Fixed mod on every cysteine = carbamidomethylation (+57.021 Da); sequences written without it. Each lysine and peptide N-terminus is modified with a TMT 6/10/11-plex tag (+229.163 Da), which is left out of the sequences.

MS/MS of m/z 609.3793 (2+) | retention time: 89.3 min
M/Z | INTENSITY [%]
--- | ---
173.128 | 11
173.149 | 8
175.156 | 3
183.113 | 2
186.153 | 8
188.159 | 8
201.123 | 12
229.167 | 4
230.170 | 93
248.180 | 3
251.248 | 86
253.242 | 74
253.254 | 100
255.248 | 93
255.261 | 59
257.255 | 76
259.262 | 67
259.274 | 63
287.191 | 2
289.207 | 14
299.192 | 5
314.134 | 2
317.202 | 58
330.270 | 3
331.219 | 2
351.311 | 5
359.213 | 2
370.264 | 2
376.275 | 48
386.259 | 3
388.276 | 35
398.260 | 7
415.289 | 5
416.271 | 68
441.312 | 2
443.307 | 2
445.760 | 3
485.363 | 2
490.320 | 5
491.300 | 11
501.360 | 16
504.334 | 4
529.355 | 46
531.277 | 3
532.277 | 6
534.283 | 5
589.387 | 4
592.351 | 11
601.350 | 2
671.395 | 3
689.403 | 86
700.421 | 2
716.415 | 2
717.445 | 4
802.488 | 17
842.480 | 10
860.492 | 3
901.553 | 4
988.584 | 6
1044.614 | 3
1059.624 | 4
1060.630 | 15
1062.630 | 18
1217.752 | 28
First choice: SVLPTDK
Assignment confidence: very strong, 99%
Formula: C49[13C]8H98N10[15N]2O16
Calculated monoisotopic mass: 1216.7433 Da
Matched intensity: 41%
Backbone bonds with an ion: 6 of 6
Taxon: Mytilus galloprovincialis
Order taken from the database: none
Annotated peaks: 230.170 cleaved tag, 689.403 y4, 416.271 b2, 317.202 b1, 376.275 y1, 529.355 b3, 388.276 a2, 1217.752 p, 802.488 y5, 501.360 a3, 289.207 a1, 491.300 y2, 592.351 y3, 842.480 b6, 398.260 b2-18, 901.553 y6, 671.395 y4-18, 314.134 PTD internal

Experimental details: The sample was sourced from Mytilus galloprovincialis. Recorded for this sample: material: oocytes; multiplexed conditions: seawater control, DMSO 1.5 M, ethylene glycol 1.5 M, each cryoprotectant with flash freezing or monitored slow freezing; fraction: 5. Protease used: trypsin. The measurements were made on LTQ Orbitrap Elite.